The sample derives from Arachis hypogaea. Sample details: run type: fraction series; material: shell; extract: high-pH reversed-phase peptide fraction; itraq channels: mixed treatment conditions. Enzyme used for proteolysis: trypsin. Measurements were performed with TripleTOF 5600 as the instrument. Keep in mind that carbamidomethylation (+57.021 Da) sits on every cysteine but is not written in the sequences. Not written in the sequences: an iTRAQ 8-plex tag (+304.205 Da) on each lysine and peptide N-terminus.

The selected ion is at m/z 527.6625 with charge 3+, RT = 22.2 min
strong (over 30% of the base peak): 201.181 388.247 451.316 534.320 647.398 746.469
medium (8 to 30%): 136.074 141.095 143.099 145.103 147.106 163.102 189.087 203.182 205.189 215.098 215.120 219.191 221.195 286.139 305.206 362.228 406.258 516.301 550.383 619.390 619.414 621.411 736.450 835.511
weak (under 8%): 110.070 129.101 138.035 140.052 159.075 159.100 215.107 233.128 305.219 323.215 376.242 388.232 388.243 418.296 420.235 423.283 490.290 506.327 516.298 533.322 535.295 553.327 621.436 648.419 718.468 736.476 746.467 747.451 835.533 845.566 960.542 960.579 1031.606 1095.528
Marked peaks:
451.316	y1 +K
550.383	y2 +V
621.436	y3 +A
736.450	y4 +D
835.511	y5 +V
406.258	b1 +T
534.320	b2 +Q
647.398	b3 +L
746.469	b4 +V
960.579	b6 +VD
1031.606	b7 +A
516.301	b2-H2O
506.327	a2
619.414	a3
286.139	internal VDA
Possible identities:
1) TQLVVDAVK, probability 99%
Modified residues: only the fixed ones
Theoretical neutral mass: 1579.9759 Da
Precursor mass error: -6.4 ppm
Bonds covered: 8 of 8
Observed mass: 1579.966 Da
Stretches of unproven order: none